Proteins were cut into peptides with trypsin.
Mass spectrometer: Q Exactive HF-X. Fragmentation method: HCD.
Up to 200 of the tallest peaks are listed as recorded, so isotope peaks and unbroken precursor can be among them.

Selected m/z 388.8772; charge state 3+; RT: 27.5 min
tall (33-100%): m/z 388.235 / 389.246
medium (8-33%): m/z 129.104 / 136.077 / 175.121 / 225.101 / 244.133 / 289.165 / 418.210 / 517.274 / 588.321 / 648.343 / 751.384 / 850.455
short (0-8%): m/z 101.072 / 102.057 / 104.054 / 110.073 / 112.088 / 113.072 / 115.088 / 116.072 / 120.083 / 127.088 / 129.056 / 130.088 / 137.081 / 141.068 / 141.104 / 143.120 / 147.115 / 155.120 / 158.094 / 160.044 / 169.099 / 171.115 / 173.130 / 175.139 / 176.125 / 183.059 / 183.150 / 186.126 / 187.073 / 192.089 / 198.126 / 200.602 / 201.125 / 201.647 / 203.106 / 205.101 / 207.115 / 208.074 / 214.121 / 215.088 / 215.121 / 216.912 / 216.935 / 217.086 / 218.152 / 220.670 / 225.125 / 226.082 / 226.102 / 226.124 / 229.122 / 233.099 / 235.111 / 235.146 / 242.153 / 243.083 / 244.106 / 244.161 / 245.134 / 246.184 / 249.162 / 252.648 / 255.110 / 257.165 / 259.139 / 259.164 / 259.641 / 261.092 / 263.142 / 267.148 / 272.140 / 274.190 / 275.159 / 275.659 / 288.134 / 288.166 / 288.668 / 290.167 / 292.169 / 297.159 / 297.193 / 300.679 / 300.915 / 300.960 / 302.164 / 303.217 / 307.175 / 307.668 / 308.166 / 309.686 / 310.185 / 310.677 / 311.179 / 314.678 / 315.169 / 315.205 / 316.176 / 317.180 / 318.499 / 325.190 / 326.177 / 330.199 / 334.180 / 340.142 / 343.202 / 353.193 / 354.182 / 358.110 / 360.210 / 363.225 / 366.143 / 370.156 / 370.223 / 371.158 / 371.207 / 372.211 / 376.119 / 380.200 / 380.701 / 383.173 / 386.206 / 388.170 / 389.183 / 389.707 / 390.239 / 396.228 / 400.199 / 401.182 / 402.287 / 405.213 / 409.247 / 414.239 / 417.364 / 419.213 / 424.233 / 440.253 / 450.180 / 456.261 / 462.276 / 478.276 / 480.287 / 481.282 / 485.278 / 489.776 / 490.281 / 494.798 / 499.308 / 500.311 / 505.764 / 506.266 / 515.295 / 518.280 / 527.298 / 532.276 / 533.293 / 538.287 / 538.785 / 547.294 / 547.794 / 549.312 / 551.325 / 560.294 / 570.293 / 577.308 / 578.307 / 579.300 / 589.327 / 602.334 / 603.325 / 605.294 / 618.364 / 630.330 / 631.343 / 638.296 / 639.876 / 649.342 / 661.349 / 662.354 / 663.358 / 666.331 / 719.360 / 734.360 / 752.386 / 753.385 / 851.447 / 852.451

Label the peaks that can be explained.
175.121,y1 +R
289.165,y2 +N
418.210,y3 +E
517.274,y4 +V
259.139,y4²⁺
588.321,y5 +A
751.384,y6 +Y
850.455,y7 +V
489.776,y8²⁺ +K
547.294,y9²⁺ +N[Deamidated]
187.073,b2 +AN[Deamidated]
315.169,b3 +K
414.239,b4 +V
577.308,b5 +Y
648.343,b6 +A
158.094,y1-NH3
272.140,y2-NH3
400.199,y3-H2O
401.182,y3-NH3
200.602,y3-H2O²⁺
734.360,y6-NH3
538.287,y9-H2O²⁺
538.785,y9-NH3²⁺
297.159,b3-H2O
396.228,b4-H2O
630.330,b6-H2O
549.312,a5
143.120,int(AV-CO)
171.115,int(AV)
201.125,int(VE-CO)
207.115,int(YA-CO)
229.122,int(VE)
235.111,int(YA)
235.146,int(VY-CO)
244.133,int(N[Deamidated]K)
263.142,int(VY)
334.180,int(VYA)
343.202,int(N[Deamidated]KV)
462.276,int(KVYA)
506.266,int(N[Deamidated]KVY)
102.057,imm E
112.088,imm R-NH3
136.077,imm Y
137.081,imm Y M+1
176.125,y1 M+1
245.134,int(N[Deamidated]K) M+1
290.167,y2 M+1
419.213,y3 M+1
490.281,y8²⁺ M+1
518.280,y4 M+1
547.794,y9²⁺ M+1
578.307,b5 M+1
589.327,y5 M+1
649.342,b6 M+1
752.386,y6 M+1
753.385,y6 M+2

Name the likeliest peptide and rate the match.
AN[Deamidated]KVYAVENR (high, 99%)